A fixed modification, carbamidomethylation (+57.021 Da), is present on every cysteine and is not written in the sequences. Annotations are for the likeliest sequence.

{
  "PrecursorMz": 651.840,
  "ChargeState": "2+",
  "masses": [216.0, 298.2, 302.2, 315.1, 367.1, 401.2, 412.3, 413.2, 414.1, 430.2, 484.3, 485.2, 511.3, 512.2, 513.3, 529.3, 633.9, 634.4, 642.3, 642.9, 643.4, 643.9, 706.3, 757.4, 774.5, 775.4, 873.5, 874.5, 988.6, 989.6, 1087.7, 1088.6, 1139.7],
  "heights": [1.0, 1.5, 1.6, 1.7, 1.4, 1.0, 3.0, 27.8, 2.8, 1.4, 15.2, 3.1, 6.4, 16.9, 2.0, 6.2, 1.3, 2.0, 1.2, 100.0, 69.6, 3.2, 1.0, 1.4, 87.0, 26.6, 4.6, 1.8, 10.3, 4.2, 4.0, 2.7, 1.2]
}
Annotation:
mz,ion
774.5,y7
873.5,y8 +V
988.6,y9 +D
1087.7,y10 +V
430.2,b4
412.3,b4-H2O
413.2,b4-NH3
511.3,b5-H2O
512.2,b5-NH3
642.9,p-H2O 2+
414.1,b4-NH3 isotope
513.3,b5-NH3 isotope
775.4,y7 isotope
874.5,y8 isotope
989.6,y9 isotope
1088.6,y10 isotope
Candidate: QSVDVPMQTGIK
Conf.: 0.90
PTMs: none | Molecular formula: C55H95N15O19S | Calculated mass: 1301.6649 Da | Intensity explained: 73% | Source protein: ATP synthase subunit alpha (atpA, A0A1E7YX58) | Taxon: Acidithiobacillus caldus

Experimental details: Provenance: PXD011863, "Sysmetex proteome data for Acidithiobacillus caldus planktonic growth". Sample source (organism): Acidithiobacillus caldus. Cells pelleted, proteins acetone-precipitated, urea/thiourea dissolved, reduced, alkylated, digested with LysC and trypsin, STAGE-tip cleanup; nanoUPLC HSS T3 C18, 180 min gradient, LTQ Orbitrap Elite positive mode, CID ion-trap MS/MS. Conditions of this sample: material: planktonic cells. Protease for the digest: trypsin. For these measurements the instrument was LTQ Orbitrap Elite. MS2 resolution: low (0.5 m/z tolerance).